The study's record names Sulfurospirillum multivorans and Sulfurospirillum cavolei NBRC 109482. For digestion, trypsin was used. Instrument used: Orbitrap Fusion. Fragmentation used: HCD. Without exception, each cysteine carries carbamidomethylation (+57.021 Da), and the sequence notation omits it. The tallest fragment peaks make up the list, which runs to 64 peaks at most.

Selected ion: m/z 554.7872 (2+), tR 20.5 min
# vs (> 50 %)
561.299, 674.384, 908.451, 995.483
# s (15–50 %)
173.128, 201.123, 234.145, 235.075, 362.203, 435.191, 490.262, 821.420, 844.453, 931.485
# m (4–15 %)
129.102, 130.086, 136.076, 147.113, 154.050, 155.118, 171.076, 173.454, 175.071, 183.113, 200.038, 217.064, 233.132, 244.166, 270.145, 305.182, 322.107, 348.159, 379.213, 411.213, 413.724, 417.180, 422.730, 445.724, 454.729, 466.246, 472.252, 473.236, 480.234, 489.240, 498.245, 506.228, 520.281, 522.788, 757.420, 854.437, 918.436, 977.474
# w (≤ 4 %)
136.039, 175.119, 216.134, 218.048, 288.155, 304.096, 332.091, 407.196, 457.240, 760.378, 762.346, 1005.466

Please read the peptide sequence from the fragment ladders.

For precursor m/z 554.7872 and charge 2+: neutral mass 1107.560 Da.

y ions, from the C-terminus, starting at water plus a proton (19.018):
y1 147.113: +128.095 = K
y2 234.145: +87.032 = S
y3 305.182: +71.037 = A
y4 362.203: +57.021 = G
y5 490.262: +128.059 = Q
y6 561.299: +71.037 = A
y7 674.384: +113.085 = L/I
y8 821.420: +147.036 = M(+15.99)
y9 908.451: +87.031 = S
y10 995.483: +87.032 = S
Subtract the last y ion from the whole peptide (MH+): 113.08 = L/I

With a proton (1.007) as the starting point, the b ladder from the N-terminus reads:
b2 201.123: +200.116 = possibly L/I + S, or T + V (order not shown)
b3 288.155: +87.032 = S
b4 435.191: +147.036 = M(+15.99)

Sequence matched: ISSM(ox)IAQGASK (theoretical mass 1107.559 Da). These steps cannot tell L from I.

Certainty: 99%
Annotation: y1-H2O at 129.10 | y1-NH3 at 130.09 | y1 at 147.11 | a2 at 173.13 | internal SS at 175.07 | b2-H2O at 183.11 | b2 at 201.12 | y2-H2O at 216.13 | internal SM(ox)-H2O at 217.06 | y2 at 234.15 | internal SM(ox) at 235.08 | b3-H2O at 270.15 | b3 at 288.16 | internal SSM(ox)-H2O at 304.10 | y3 at 305.18 | internal SSM(ox) at 322.11 | internal SM(ox)I at 348.16 | y4 at 362.20 | y8-CH4SO++ at 379.21 | a4 at 407.20 | y8++ at 411.21 | b4-H2O at 417.18 | y9-CH4SO++ at 422.73 | b4 at 435.19 | y9-H2O++ at 445.72 | y9++ at 454.73 | y10-CH4SO++ at 466.25 | y5-H2O at 472.25 | y5-NH3 at 473.24 | y10-H2O++ at 489.24 | y5 at 490.26 | y10++ at 498.25 | p-CH4SO++ at 522.79 | y6 at 561.30 | y7 at 674.38 | y8-CH4SO at 757.42 | y8 at 821.42 | y9-CH4SO at 844.45 | y9 at 908.45 | y10-CH4SO at 931.49 | y10-H2O at 977.47 | y10 at 995.48